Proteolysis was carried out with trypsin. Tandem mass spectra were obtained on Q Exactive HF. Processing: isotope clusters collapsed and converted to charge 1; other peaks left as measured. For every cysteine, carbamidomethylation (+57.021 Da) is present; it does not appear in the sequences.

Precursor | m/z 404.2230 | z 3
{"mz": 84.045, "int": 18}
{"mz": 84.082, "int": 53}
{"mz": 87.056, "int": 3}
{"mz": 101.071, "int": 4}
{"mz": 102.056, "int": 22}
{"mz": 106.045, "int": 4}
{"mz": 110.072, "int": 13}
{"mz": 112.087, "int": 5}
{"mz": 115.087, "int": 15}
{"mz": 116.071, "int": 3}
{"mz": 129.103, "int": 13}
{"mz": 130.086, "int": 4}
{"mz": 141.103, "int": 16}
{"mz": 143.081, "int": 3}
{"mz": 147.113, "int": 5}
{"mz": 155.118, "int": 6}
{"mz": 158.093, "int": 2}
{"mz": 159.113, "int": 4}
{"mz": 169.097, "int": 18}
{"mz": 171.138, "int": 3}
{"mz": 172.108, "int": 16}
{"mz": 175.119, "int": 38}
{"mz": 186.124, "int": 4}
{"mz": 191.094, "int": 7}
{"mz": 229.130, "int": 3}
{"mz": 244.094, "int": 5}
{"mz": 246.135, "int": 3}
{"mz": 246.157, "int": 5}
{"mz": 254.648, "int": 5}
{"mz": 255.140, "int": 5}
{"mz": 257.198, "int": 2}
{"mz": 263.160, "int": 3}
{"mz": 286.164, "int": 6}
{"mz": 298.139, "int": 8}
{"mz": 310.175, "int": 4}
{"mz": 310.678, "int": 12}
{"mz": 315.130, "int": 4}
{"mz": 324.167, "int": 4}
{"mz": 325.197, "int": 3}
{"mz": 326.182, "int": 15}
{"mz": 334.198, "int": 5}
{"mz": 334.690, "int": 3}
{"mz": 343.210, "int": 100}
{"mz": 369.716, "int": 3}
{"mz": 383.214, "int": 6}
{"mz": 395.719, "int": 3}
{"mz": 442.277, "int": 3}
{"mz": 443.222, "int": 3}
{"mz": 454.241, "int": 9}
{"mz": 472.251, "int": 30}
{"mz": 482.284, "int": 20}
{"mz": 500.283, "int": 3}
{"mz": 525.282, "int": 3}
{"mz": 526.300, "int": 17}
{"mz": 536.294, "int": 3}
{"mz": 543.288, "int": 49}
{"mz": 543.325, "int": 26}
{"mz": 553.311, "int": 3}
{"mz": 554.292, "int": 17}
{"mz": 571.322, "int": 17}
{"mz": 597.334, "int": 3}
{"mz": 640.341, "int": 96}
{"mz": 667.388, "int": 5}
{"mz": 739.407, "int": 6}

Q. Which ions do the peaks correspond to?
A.
immonium E-H2O	84.045
immonium K-NH3	84.082
immonium N	87.056
immonium E	102.056
immonium R-NH3	112.087
b2++	129.103
internal-AP-CO	141.103
y1-NH3	158.093
internal-AP	169.097
y3++	172.108
y1	175.119
b3++	186.124
y2-NH3	229.130
internal-NE	244.094
y2	246.157
b2	257.198
b5++	286.164
internal-EAP	298.139
internal-NEA	315.130
y3-H2O	325.197
y3-NH3	326.182
b6++	334.690
y3	343.210
internal-KNEA	443.222
y4-H2O	454.241
y4	472.251
b4	500.283
y5-H2O	525.282
y5	543.288
a5	543.325
b5-H2O	553.311
b5-NH3	554.292
b5	571.322
y6	640.341
b7	739.407

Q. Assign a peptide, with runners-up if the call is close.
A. KKNEAPAEPAR
Match confidence: 99%

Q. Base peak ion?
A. The ion observed at m/z 343.210 is y3. It represents the last 3 residues (PAR), charge 1+.

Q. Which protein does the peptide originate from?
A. DUF3710 domain-containing protein (SRIMR7_09885, A0ABY3YWY0), residues 6 to 16.

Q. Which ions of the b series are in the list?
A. b2, b3, b4, b5, b6 and b7.